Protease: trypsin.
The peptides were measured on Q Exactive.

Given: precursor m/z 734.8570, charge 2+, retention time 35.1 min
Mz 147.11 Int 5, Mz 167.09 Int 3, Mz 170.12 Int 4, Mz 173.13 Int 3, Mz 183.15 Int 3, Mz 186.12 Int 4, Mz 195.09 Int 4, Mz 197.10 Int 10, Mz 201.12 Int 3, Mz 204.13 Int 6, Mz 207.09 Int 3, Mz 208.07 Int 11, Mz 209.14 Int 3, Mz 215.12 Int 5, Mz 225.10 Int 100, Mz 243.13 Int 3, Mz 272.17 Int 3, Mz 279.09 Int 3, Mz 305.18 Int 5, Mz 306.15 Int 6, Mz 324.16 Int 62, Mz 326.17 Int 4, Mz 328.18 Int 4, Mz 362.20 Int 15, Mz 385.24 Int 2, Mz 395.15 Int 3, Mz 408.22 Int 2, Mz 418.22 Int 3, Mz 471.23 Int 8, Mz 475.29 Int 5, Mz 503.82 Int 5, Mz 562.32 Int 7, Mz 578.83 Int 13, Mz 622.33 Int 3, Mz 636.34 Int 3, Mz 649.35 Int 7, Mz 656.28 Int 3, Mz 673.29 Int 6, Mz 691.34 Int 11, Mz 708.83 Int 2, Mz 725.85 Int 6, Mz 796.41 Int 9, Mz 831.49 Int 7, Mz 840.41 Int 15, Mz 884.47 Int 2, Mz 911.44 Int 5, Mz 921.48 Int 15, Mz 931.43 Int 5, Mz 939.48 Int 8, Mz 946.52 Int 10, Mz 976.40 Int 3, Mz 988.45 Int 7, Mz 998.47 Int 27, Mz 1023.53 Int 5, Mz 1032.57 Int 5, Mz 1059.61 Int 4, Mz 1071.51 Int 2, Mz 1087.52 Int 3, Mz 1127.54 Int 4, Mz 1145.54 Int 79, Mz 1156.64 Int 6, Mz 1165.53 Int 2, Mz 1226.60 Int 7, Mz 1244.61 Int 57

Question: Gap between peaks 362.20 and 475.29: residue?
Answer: Observed 113.09, residue mass 113.08, matched to leucine or isoleucine (L/I).

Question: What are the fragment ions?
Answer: y1 +K = 147.11, y2 +G = 204.13, y3 +T = 305.18, y4 +G = 362.20, y5 +L = 475.29, y6 +S = 562.32, y7 +S = 649.35, y8 +F = 796.41, y9 +D = 911.44, y10 +S = 998.47, y11 +F = 1145.54, y12 +V = 1244.61, y13(2+) +H = 691.34, b2 +SH = 225.10, b3 +V = 324.16, b4 +F = 471.23, b6 +SD = 673.29, y2-H2O = 186.12, y11-H2O = 1127.54, y12-H2O = 1226.60, b2-H2O = 207.09, b3-H2O = 306.15, b9-H2O = 976.40, a2 = 197.10, prec-H2O(2+) = 725.85, internal SL-CO = 173.13, internal SL = 201.12

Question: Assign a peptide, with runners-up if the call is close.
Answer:
- SHVFSDFSSLGTGK - 0.99

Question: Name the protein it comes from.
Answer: Vacuolar protein sorting-associated protein 53 A (VPS53, Q0WQF4), residues 175 to 188; it is shared, with other genes numbering 3.

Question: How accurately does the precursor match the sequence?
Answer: Calculation gives m/z 734.8570, hence an error of 0.0 ppm.

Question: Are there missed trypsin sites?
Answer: The peptide contains none.

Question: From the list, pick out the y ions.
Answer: y1, y2, y3, y4, y5, y6, y7, y8, y9, y10, y11, y12 and y13.